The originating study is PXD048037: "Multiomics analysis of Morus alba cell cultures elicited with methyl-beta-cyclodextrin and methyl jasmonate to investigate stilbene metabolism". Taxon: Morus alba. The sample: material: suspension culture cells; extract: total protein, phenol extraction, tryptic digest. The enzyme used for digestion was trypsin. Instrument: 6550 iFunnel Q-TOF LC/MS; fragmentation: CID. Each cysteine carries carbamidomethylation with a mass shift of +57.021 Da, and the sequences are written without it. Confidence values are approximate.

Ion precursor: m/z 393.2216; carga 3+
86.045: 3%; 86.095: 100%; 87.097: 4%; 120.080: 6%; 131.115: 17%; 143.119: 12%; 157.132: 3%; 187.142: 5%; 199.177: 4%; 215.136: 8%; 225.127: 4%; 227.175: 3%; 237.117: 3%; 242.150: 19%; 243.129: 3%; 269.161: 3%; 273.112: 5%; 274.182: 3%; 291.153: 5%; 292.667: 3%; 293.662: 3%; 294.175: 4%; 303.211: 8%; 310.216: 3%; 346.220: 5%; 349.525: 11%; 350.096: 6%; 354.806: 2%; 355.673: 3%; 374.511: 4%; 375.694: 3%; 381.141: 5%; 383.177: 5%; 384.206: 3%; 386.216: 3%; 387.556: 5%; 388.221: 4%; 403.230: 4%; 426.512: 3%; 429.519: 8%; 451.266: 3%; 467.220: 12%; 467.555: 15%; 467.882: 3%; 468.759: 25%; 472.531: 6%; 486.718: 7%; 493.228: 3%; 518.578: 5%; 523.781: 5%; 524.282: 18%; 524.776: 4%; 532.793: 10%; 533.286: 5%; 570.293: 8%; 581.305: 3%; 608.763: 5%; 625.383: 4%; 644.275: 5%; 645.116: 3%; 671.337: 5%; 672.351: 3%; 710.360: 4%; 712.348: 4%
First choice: LQLLEYDKR
How sure: 0.70
Measured neutral mass: 1176.643 Da
What each peak is: 86.095 is immonium L/I; 225.127 is b2-NH3; 227.175 is int LL; 242.150 is b2; 291.153 is y4++; 303.211 is y2; 355.673 is y5++; 387.556 is precursor-NH3+++; 468.759 is y7++; 523.781 is y8-H2O++; 524.282 is y8-NH3++; 532.793 is y8++; 581.305 is y4; 710.360 is y5